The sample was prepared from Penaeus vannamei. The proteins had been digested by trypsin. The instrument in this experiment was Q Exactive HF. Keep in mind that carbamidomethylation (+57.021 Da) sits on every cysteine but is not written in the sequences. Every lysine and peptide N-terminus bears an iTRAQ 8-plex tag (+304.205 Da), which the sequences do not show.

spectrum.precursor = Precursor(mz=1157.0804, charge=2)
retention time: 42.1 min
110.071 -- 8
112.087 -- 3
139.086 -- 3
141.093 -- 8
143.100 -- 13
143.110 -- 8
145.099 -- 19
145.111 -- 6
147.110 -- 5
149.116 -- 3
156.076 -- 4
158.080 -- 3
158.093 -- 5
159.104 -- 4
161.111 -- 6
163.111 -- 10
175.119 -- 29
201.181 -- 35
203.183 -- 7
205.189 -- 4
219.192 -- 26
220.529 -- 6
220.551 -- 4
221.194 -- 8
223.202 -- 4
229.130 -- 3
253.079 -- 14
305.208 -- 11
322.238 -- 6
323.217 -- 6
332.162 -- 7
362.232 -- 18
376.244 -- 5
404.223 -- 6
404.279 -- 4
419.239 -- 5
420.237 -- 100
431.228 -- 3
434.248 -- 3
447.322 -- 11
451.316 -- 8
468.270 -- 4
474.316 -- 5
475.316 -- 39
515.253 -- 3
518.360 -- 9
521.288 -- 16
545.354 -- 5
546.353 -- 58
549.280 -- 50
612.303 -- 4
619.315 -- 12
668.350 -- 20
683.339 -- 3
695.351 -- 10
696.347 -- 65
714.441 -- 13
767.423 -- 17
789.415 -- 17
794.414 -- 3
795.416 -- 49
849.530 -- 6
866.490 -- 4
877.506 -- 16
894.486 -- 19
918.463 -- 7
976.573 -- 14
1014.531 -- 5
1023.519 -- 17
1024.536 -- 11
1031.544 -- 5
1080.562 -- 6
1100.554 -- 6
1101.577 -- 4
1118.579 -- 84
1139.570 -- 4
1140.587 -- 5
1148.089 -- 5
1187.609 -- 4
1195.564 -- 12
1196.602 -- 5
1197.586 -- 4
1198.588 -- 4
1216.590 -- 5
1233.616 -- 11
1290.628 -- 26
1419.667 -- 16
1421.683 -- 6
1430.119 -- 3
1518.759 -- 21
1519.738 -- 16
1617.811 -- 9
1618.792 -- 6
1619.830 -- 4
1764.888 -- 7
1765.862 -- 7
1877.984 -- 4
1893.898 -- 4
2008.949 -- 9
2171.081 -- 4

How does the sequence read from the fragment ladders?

The 2+ precursor ion, m/z 1157.0804, has neutral mass 2312.146 Da.

y series | from C-terminus | start H2O + H+ (19.018):
y1 175.119: +156.101 = R
y 404.223: +229.104 = possibly Q + T (order not shown)
y 619.315: +215.092 = possibly N + T, or Q + S (order not shown)
y 789.415: +170.100 = possibly A + V, or G + L/I (order not shown)
y 918.463: +129.048 = E
y 1031.544: +113.081 = L/I
y 1118.579: +87.035 = S
y 1233.616: +115.037 = tentatively D
y 1290.628: +57.012 = G
y 1419.667: +129.039 = E
y 1617.811: +198.144 = tentatively V + V
y 1764.888: +147.077 = F
Last y -> MH+ (whole peptide): 548.27 = possibly D + E, after taking off the terminal +304.21 (order not shown)

b series, read from the N-terminus, beginning at a proton (1.007):
b1 420.237: +419.230 = D with the terminal +304.21
b2 549.280: +129.043 = E
b3 696.347: +147.067 = F
b4 795.416: +99.069 = V
b5 894.486: +99.070 = V
b6 1023.519: +129.033 = E
b8 1195.564: +172.045 = possibly D + G (order not shown)

The steps fix DEFVVEG<115.037>SLE<170.100><215.092><229.104>R, where a mass stands for residues that they leave open. L is written for L/I.

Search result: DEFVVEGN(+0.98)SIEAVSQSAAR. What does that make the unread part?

The gap of 115.037 is N(+0.98), calculated 115.027.
The gap of 170.100 is AV, calculated 170.106.
The gap of 215.092 is SQ, calculated 215.091.
The gap of 229.104 is SAA, calculated 229.106.
Whole peptide: calculated 2312.144 Da, measured 2312.146.

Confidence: 99%
Assigned peaks:
- imm. R-NH3, 112.087
- y(1)-NH3, 158.093
- y(1), 175.119
- y(2)-NH3, 229.130
- y(4), 404.223
- b(1), 420.237
- y(5)-NH3, 515.253
- a(2), 521.288
- b(2), 549.280
- y(6), 619.315
- a(3), 668.350
- b(3), 696.347
- a(4), 767.423
- y(8), 789.415
- b(4), 795.416
- a(5), 866.490
- b(5), 894.486
- y(9), 918.463
- y(10)-NH3, 1014.531
- b(6), 1023.519
- y(10), 1031.544
- b(7), 1080.562
- y(11)-H2O, 1100.554
- y(11), 1118.579
- parent-H2O++, 1148.089
- b(8), 1195.564
- y(12)-NH3, 1216.590
- y(12), 1233.616
- y(13), 1290.628
- y(14), 1419.667
- y(15), 1518.759
- y(16), 1617.811
- y(17), 1764.888
- y(18), 1893.898